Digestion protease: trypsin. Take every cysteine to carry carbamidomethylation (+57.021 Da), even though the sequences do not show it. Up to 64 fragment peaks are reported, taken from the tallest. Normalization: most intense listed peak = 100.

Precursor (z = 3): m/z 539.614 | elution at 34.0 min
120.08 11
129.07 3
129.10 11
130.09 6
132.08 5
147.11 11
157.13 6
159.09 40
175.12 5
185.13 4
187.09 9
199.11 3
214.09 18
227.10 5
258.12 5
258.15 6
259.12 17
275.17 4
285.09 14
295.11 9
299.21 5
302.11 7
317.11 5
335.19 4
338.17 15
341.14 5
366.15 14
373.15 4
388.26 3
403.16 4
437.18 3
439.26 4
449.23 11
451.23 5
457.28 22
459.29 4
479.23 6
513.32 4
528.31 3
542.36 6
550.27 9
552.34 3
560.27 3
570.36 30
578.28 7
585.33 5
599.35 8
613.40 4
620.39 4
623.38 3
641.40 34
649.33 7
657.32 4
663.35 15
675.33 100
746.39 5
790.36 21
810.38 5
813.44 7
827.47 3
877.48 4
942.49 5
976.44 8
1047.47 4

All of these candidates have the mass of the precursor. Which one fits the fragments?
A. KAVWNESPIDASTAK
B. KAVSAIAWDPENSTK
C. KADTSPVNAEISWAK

B, that is, KAVSAIAWDPENSTK.

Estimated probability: 99%
Annotation: 147.11 is y1 | 335.19 is y3 | 449.23 is y4 | 578.28 is y5 | 675.33 is y6 | 338.17 is y6^2 | 790.36 is y7 | 976.44 is y8 | 1047.47 is y9 | 299.21 is b3 | 457.28 is b5 | 570.36 is b6 | 641.40 is b7 | 942.49 is b9 | 129.10 is y1-H2O | 130.09 is y1-NH3 | 560.27 is y5-H2O | 657.32 is y6-H2O | 439.26 is b5-H2O | 623.38 is b7-H2O | 542.36 is a6 | 613.40 is a7 | 157.13 is int AI-CO | 185.13 is int AI | 199.11 is int PE-CO | 227.10 is int PE | 302.11 is int WD | 341.14 is int PEN | 373.15 is int AWD | 159.09 is W immonium